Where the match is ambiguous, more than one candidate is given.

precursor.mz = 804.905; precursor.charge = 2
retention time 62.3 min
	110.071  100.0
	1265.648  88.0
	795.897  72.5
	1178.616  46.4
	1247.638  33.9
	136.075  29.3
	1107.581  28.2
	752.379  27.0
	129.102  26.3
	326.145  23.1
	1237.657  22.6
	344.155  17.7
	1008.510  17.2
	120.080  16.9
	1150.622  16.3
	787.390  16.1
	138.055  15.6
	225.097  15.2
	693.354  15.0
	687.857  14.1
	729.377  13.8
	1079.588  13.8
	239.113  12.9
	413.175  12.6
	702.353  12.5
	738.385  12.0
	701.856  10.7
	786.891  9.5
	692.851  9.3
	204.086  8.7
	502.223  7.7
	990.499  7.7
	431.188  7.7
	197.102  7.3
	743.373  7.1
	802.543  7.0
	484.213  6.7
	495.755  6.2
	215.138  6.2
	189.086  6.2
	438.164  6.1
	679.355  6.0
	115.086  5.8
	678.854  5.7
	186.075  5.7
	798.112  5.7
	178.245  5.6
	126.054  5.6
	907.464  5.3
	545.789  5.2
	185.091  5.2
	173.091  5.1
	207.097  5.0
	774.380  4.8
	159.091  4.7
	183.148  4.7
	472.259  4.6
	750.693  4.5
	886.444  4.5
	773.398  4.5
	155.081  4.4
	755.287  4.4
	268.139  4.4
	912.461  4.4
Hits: {"[Gln->pyro-Glu]-QYYLRVTTVASHTS": "confident, 99%"}
Mods: cyclisation to pyroglutamate on the N-terminus
Chemical formula: C72H109N19O23
Monoisotopic mass: 1607.7944 Da
Share of listed intensity explained: 73%
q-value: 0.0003
Organism: Homo sapiens
Measured neutral mass: 1607.795 Da
Stretches of unproven order: Q1-Y3, L4-T7
Fragment ions:
	110.071  100.0 = imm H
	1265.648  88.0 = b11+
	795.897  72.5 = parent-H2O++
	1178.616  46.4 = b10+
	1247.638  33.9 = b11-H2O+
	136.075  29.3 = imm Y
	1107.581  28.2 = b9+
	752.379  27.0 = b13++
	129.102  26.3 = unassigned
	326.145  23.1 = y3-H2O+
	1237.657  22.6 = a11+
	344.155  17.7 = y3+
	1008.510  17.2 = b8+
	120.080  16.9 = unassigned
	1150.622  16.3 = a10+
	787.390  16.1 = unassigned
	138.055  15.6 = unassigned
	225.097  15.2 = internal-SH
	693.354  15.0 = b12-H2O++ 13C
	687.857  14.1 = unassigned
	729.377  13.8 = unassigned
	1079.588  13.8 = a9+
	239.113  12.9 = internal-HT
	413.175  12.6 = y4-H2O+
	702.353  12.5 = b12++ 13C
	738.385  12.0 = unassigned
	701.856  10.7 = b12++
	786.891  9.5 = unassigned
	692.851  9.3 = b12-H2O++
	204.086  8.7 = unassigned
	502.223  7.7 = y5+
	990.499  7.7 = b8-H2O+
	431.188  7.7 = y4+
	197.102  7.3 = internal-SH-CO
	743.373  7.1 = b13-H2O++
	802.543  7.0 = unassigned
	484.213  6.7 = y5-H2O+
	495.755  6.2 = b8-H2O++
	215.138  6.2 = unassigned
	189.086  6.2 = y2-H2O+
	438.164  6.1 = b3+
	679.355  6.0 = unassigned
	115.086  5.8 = unassigned
	678.854  5.7 = unassigned
	186.075  5.7 = unassigned
	798.112  5.7 = unassigned
	178.245  5.6 = unassigned
	126.054  5.6 = unassigned
	907.464  5.3 = b7+
	545.789  5.2 = unassigned
	185.091  5.2 = unassigned
	173.091  5.1 = unassigned
	207.097  5.0 = y2+
	774.380  4.8 = unassigned
	159.091  4.7 = unassigned
	183.148  4.7 = unassigned
	472.259  4.6 = unassigned
	750.693  4.5 = unassigned
	886.444  4.5 = unassigned
	773.398  4.5 = unassigned
	155.081  4.4 = unassigned
	755.287  4.4 = unassigned
	268.139  4.4 = unassigned
	912.461  4.4 = unassigned

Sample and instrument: The sample material stems from Homo sapiens. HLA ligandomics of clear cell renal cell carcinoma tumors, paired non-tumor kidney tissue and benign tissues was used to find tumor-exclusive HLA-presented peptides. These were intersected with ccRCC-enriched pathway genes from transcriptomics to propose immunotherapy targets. Recorded for this sample: material: tumor tissue; clinical group: clear cell renal cell carcinoma; extract: HLA class II peptides (Tü39 and L243 immunoprecipitation). No protease digestion was performed before the peptides were measured. The peptide ions were fragmented by HCD; the mass spectrometer was LTQ Orbitrap.